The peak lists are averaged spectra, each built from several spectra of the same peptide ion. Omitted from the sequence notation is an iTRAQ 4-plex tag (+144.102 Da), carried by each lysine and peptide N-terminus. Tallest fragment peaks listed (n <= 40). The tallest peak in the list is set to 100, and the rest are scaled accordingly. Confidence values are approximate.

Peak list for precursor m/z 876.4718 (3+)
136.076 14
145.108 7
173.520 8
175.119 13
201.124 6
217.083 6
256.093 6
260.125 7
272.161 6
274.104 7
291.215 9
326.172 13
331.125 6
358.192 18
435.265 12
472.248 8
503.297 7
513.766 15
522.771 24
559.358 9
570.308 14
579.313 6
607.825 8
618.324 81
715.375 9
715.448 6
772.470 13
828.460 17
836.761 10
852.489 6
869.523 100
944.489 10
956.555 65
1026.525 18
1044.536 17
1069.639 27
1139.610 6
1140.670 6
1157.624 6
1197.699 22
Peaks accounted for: 869.52 [y9], 618.32 [b5], 956.56 [y10], 1069.64 [y11], 1197.70 [y13], 1026.53 [b9-H2O], 828.46 [b7], 1044.54 [b9], 326.17 [int DPL], 772.47 [y8], 175.12 [y1], 435.27 [y9^2], 715.38 [b6], 559.36 [y5], 145.11 [tag ion], 260.13 [int TAS], 274.10 [int ASD], 503.30 [b4], 217.08 [int DT], 715.45 [y7], 852.49 [y9-NH3], 1139.61 [b10-H2O], 272.16 [int TLG], 1140.67 [y12], 331.13 [int GSEG], 256.09 [int ASD-H2O], 201.12 [int LS], 1157.62 [b10]
Candidate: VTASDPLDTLGSEGALSPGGVASLLR, firm, 99%
Mods: only the fixed ones
Molecular formula: C110[13C]3H191N30[15N]O40
Explained intensity: 78%

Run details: This sample is of Plasmodium falciparum origin. How were the ions fragmented? By HCD.